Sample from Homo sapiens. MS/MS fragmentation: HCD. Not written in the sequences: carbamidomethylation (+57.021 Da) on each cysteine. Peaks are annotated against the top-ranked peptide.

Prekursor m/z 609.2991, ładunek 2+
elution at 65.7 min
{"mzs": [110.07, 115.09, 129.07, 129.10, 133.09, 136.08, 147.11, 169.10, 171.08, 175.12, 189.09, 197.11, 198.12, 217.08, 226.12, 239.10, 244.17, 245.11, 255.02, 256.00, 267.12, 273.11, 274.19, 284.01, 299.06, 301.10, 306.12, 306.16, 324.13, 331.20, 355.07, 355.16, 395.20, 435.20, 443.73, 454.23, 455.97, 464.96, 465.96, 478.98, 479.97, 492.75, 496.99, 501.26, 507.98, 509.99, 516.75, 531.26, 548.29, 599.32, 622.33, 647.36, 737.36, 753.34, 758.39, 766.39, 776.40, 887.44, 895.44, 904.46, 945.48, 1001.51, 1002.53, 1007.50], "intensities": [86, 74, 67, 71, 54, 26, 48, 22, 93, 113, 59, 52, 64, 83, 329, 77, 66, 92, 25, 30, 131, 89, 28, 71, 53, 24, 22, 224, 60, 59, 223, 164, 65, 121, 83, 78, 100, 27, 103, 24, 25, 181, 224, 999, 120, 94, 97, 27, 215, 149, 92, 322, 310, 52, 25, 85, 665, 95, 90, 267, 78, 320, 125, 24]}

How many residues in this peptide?
Its length is 10 residues.

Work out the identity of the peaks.
  175.12 y_1
  189.09 a_2
  198.12 PQ-CO internal
  217.08 b_2
  226.12 PQ internal
  306.16 y_2
  355.16 PQE internal
  435.20 y_3
  443.73 y_7-H2O++
  454.23 PQEV internal
  492.75 y_8-NH3++
  501.26 y_8++
  531.26 y_4-NH3
  548.29 y_4
  647.36 y_5
  758.39 y_6-H2O
  776.40 y_6
  887.44 y_7-NH3
  904.46 y_7
  1001.51 y_8

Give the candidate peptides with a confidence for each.
  TDPQEVLEMR, very strong

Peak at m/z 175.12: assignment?
The signal at m/z 175.12 is annotated y_1: the last residue (R), charge 1+.

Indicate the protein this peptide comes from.
Beta-adducin (ADD2, P35612), residues 490 to 499.